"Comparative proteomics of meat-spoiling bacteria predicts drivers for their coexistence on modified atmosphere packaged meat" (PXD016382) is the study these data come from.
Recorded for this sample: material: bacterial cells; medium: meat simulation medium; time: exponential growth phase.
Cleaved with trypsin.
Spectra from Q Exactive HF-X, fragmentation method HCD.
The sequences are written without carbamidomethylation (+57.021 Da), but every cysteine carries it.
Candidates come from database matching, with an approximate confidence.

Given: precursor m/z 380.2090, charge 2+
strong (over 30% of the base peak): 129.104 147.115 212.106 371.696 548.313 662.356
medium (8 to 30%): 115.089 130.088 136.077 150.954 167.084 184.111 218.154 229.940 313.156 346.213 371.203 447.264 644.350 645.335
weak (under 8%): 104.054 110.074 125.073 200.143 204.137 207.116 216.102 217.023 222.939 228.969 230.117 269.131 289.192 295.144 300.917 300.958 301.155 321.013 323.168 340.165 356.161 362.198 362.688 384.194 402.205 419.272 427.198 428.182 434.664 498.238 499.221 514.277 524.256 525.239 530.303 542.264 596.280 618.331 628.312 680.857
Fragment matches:
ion	m/z
y1 +K	147.115
y2 +A	218.154
y3 +A	289.192
y4 +G	346.213
y5 +T	447.264
y6 +T	548.313
y7 +N	662.356
b2 +PN	212.106
b3 +T	313.156
b6 +TGA	542.264
y1-H2O	129.104
y1-NH3	130.088
y2-H2O	200.143
y6-H2O	530.303
y7-H2O	644.350
y7-NH3	645.335
y7-NH3^2+	323.168
b3-H2O	295.144
b6-H2O	524.256
b6-NH3	525.239
b7-NH3	596.280
a2	184.111
prec-H2O^2+	371.203
prec-NH3^2+	371.696
internal-NT	216.102
internal-TGA	230.117
internal-TGAA	301.155
Match: PNTTGAAK
Reliability: high, 99%
PTMs: none
Chemical formula: C31H54N10O12
Calculated mass: 758.3923 Da
Precursor error: +14.7 ppm
Matched intensity: 76%
Bonds covered: 7 of 7
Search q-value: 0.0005
Neutral mass: 758.403 Da